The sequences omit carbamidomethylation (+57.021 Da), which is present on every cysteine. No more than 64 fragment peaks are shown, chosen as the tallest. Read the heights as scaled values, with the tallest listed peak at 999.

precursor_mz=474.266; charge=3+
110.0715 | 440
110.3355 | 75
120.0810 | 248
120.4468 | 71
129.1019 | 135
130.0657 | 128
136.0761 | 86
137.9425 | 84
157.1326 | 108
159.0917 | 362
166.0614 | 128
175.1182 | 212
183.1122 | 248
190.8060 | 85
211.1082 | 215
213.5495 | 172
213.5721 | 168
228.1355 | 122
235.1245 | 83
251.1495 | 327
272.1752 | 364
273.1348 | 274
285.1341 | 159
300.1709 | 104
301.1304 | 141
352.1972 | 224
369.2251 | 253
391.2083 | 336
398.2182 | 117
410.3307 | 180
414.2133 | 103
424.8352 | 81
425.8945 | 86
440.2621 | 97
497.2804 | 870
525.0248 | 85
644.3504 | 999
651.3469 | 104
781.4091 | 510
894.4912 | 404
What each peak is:
mz,ion
175.1182,y1 +R
272.1752,y2 +P
369.2251,y3 +P
440.2621,y4 +A
497.2804,y5 +G
644.3504,y6 +F
781.4091,y7 +H
391.2083,y7^2
894.4912,y8 +L
228.1355,b2 +LN
414.2133,b3 +W
352.1972,y3-NH3
211.1082,b2-NH3
251.1495,int. LH
273.1348,int. NW-CO
285.1341,int. HF
300.1709,int. WI
301.1304,int. NW
398.2182,int. LHF
110.0715,imm(H)
120.0810,imm(F)
159.0917,imm(W)
Putative IDs: {"LNWILHFGAPPR": "99%"}
Modifications: none
Elemental formula: C69H101N19O14
Calculated monoisotopic mass: 1419.7775 Da
Intensity explained: 77%
Bond coverage: 10 of 11
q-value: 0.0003
Measured neutral mass: 1419.776 Da
Residues the ladder does not order: L1-N2

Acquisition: Species sampled: Dreissena rostriformis bugensis. Conditions of this sample: material: digestive gland. Enzyme used for proteolysis: trypsin. Measurements were performed with Q Exactive HF-X as the instrument.